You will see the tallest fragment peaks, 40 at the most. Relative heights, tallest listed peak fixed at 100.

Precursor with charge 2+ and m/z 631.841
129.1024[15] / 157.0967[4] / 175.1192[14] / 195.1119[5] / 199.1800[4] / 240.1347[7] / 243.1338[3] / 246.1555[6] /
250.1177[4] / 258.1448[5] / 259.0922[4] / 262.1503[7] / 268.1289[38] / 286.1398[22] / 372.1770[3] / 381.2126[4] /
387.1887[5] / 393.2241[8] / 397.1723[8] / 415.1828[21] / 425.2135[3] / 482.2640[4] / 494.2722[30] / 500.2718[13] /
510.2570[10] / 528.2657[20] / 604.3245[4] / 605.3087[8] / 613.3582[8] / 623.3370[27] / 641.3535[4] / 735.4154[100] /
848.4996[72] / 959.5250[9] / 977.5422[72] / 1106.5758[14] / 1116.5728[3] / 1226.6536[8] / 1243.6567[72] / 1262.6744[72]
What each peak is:
y1+	175.1192
y2+	246.1555
y3+	393.2241
y4+	494.2722
y6+	735.4154
y7+	848.4996
y8+	977.5422
y9+	1106.5758
b1+	157.0967
b2+	286.1398
b3+	415.1828
b4+	528.2657
b5+	641.3535
y5-H2O+	604.3245
y5-NH3+	605.3087
y8-H2O+	959.5250
b2-H2O+	268.1289
b3-H2O+	397.1723
b4-H2O+	510.2570
a1+	129.1024
a2+	258.1448
a3+	387.1887
a4+	500.2718
a5+	613.3582
prec+	1262.6744
internal EL	243.1338
internal EE	259.0922
internal EEL	372.1770
Proposed sequence: [+27.9949]-KEELLQTFAR - 0.90
Theoretical neutral mass: 1261.6667 Da; Backbone bonds with an ion: 9 of 9; Precursor neutral mass: 1261.667 Da; Order taken from the database: none

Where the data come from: The study covers Spodoptera frugiperda and Trichoplusia ni. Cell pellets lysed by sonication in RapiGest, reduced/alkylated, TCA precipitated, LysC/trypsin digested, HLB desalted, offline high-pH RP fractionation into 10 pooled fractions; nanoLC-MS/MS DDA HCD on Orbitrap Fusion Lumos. Sample details: strain: High Five; material: cells; extract: tryptic peptides, high pH reversed-phase prefractionated; method: MaxQuant Andromeda peak list, HCD FTMS. Protease: trypsin. Multiply charged fragments may be listed at their singly charged m/z, since the data were charge-deconvoluted.